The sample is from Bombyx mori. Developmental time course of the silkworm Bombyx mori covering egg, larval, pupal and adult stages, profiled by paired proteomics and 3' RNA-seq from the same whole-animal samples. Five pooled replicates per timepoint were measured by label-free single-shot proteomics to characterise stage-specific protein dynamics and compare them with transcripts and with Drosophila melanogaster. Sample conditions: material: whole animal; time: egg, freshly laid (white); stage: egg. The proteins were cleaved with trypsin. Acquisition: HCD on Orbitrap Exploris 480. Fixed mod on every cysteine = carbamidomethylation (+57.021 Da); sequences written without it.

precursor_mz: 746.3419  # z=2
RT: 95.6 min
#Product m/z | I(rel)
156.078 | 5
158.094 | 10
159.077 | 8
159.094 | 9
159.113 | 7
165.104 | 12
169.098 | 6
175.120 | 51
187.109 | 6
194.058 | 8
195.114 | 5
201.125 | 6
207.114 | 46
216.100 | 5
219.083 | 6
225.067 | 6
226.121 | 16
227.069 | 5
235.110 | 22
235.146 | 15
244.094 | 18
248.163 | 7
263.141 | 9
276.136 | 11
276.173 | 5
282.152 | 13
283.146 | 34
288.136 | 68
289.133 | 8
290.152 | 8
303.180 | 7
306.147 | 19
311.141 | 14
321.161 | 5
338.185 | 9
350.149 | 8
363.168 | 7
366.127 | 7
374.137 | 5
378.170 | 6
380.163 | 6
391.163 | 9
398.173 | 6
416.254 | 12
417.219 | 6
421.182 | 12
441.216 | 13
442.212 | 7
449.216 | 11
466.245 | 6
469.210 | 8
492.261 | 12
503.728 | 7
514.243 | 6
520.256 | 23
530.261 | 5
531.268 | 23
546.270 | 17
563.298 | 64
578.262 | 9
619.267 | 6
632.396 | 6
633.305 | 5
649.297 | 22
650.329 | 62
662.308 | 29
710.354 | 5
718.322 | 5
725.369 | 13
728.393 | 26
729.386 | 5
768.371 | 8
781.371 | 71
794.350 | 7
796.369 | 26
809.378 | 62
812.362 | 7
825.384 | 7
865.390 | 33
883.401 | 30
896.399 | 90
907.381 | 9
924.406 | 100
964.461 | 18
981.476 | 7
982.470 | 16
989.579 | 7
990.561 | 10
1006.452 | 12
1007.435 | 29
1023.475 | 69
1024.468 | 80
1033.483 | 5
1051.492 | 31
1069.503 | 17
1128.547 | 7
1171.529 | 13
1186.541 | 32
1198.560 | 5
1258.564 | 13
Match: ASFYVDFMNNQR [0.99]
PTMs: none
Share of listed intensity explained: 31%
Cleavages seen: 9 of 11
Specificity: one end was not made by the enzyme
Explained peaks: 158.094 is y1-NH3; 159.077 is b2; 175.120 is y1; 288.136 is b3-H2O; 303.180 is y2; 306.147 is b3; 378.170 is YVD internal; 380.163 is SFY-H2O internal; 398.173 is SFY internal; 441.216 is a4; 469.210 is b4; 503.728 is y8-NH3^2+; 514.243 is y4-NH3; 531.268 is y4; 662.308 is y5; 809.378 is y6; 812.362 is b7-H2O; 907.381 is y7-NH3; 924.406 is y7; 1006.452 is y8-NH3; 1023.475 is y8; 1186.541 is y9